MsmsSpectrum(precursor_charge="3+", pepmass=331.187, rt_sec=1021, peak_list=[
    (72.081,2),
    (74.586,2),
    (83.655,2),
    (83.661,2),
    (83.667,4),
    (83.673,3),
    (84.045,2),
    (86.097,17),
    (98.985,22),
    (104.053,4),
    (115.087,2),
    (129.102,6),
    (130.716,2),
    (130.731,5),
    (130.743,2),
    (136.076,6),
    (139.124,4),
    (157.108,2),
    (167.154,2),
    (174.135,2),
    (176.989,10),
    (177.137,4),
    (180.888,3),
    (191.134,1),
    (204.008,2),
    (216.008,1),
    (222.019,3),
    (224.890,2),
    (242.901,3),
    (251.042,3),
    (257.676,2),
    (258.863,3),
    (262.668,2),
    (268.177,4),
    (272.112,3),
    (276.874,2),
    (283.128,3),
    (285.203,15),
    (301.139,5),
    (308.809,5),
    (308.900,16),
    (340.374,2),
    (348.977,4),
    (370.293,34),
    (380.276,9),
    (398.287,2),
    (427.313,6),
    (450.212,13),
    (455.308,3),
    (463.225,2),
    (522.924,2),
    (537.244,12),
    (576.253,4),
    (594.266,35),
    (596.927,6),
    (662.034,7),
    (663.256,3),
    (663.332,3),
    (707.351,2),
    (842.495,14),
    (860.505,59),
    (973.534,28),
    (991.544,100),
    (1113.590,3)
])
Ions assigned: {"450.212": "y4", "537.244": "y5 +S", "594.266": "y6 +G", "707.351": "y7 +I", "285.203": "b2 +RK", "398.287": "b3 +I", "455.308": "b4 +G", "842.495": "b8", "576.253": "y6-H2O", "268.177": "b2-NH3", "380.276": "b3-H2O", "191.134": "b3-NH3++", "262.668": "b5-H2O++", "370.293": "a3", "427.313": "a4", "991.544": "prec", "86.097": "Imm-L/I", "104.053": "Imm-M"}
Call: RKIGSSRGM
Match confidence: 99%
Modifications: none | Calculated mass: 990.5393 Da | Protein: DNA replication licensing factor MCM4 (MCM4, P33991) | Location: 718-726 | Precursor neutral mass: 990.539 Da | Order not fixed by the main ion series: R1-K2, S6-G8

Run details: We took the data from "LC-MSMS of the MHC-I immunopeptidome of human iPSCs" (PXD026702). The analysed material came from Homo sapiens. Protease treatment was omitted before the peptides were measured. MS used: Q Exactive HF.